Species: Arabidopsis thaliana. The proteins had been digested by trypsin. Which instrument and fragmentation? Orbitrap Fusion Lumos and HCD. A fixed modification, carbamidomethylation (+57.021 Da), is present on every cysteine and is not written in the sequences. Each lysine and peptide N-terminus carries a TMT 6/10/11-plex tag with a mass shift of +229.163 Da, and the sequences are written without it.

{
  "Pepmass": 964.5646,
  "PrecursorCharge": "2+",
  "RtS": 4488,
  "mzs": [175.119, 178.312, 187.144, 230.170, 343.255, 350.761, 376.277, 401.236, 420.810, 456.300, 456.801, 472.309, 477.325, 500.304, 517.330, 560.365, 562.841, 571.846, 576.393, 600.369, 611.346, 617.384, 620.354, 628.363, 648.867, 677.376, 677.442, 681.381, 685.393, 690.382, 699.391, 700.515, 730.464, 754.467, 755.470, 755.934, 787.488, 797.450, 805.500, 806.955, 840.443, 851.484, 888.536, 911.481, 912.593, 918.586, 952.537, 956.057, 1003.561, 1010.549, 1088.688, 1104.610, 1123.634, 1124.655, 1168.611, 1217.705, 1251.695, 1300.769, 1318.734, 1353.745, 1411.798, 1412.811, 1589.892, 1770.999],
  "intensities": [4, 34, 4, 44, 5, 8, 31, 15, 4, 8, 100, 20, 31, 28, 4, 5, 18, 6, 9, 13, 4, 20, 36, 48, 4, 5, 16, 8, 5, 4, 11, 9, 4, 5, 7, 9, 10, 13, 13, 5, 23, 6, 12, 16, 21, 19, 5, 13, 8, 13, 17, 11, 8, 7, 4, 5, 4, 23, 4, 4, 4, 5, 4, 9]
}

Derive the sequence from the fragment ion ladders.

For the precursor at m/z 964.5646 in charge state 2+, the neutral mass is 1927.115 Da.

y-ion series, C-terminus onward, starting at 19.018 (water plus a proton):
y1 376.277: +357.259 = K(+229.16)
y2 477.325: +101.048 = T
y3 576.393: +99.068 = V
y4 677.442: +101.049 = T
y5 805.500: +128.058 = Q
y6 918.586: +113.086 = L/I
y8 1088.688: +170.102 = maybe A + V, or G + L/I; order not shown
y10 1300.769: +212.081 = maybe D + P; order not shown
Mass difference, last y ion to MH+: 627.35 = residues left unassigned

Reading the b ions from the N-terminus, with a proton (1.007) as the start:
b2 401.236: +400.229 = maybe G + N, after taking off the terminal +229.16; order not shown
b3 500.304: +99.068 = V
b4 628.363: +128.059 = Q
b6 840.443: +212.080 = maybe D + P; order not shown
b7 911.481: +71.038 = A
b8 1010.549: +99.068 = V
b9 1123.634: +113.085 = L/I
b10 1251.695: +128.061 = Q

Reading, N- to C-terminus: [400.229]VQ[212.080]AVLQTVTK (unresolved stretches are given as masses). Any L could be I.

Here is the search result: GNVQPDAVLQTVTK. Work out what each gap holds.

- (+229.16)-GN: calculated 400.227, observed 400.229
- PD: calculated 212.080, observed 212.080
Whole peptide: calculated 1927.114 Da, measured 1927.115.

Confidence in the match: 99%
Matched peaks: 376.277 [y1], 477.325 [y2], 576.393 [y3], 677.442 [y4], 805.500 [y5], 918.586 [y6], 1088.688 [y8], 1300.769 [y10], 401.236 [b2], 500.304 [b3], 628.363 [b4], 840.443 [b6], 911.481 [b7], 1010.549 [b8], 1123.634 [b9], 1251.695 [b10], 787.488 [y5-18], 1411.798 [y11-17], 755.934 [y12-17^2], 472.309 [a3], 600.369 [a4], 956.057 [precursor-17^2], 230.170 [cleaved tag], 1412.811 [y11-17 13C]